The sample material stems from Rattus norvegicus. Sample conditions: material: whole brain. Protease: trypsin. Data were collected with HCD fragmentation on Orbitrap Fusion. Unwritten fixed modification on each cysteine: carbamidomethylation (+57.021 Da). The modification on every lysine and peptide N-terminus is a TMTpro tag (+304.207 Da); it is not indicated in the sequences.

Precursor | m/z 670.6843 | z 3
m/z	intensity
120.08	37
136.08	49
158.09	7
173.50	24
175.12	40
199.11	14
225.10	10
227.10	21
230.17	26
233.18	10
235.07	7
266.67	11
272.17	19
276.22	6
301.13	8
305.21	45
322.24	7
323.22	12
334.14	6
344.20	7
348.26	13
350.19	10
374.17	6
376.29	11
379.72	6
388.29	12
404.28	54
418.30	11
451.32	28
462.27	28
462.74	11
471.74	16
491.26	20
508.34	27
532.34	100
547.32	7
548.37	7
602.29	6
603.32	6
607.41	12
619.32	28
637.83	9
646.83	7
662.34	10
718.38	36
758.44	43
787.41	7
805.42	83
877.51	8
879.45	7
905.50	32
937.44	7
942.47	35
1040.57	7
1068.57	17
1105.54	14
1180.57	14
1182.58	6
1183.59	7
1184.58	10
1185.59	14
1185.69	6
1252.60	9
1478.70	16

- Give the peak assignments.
  175.12 y1; 491.26 y5; 619.32 y6; 718.38 y7; 805.42 y8; 942.47 y9; 471.74 y9++; 1105.54 y10; 1252.60 y11; 1478.70 y13; 404.28 b1; 532.34 b2; 758.44 b4; 905.50 b5; 1068.57 b6; 603.32 b7++; 646.83 b8++; 158.09 y1-NH3; 602.29 y6-NH3; 787.41 y8-H2O; 462.74 y9-H2O++; 637.83 b8-H2O++; 376.29 a1; 877.51 a5; 1040.57 a6; 199.11 PE-CO internal; 225.10 HS internal; 227.10 PE internal; 301.13 YH internal; 374.17 PEF internal; 120.08 F immonium; 136.08 Y immonium; 305.21 intact tag

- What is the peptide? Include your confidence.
  VQPEFYHSVQGASTR
How sure: 99%

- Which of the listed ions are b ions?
  b1, b2, b4, b5, b6, b7 and b8.

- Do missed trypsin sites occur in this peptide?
  Missed cleavages: none.

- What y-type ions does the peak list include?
  y1, y5, y6, y7, y8, y9, y10, y11 and y13.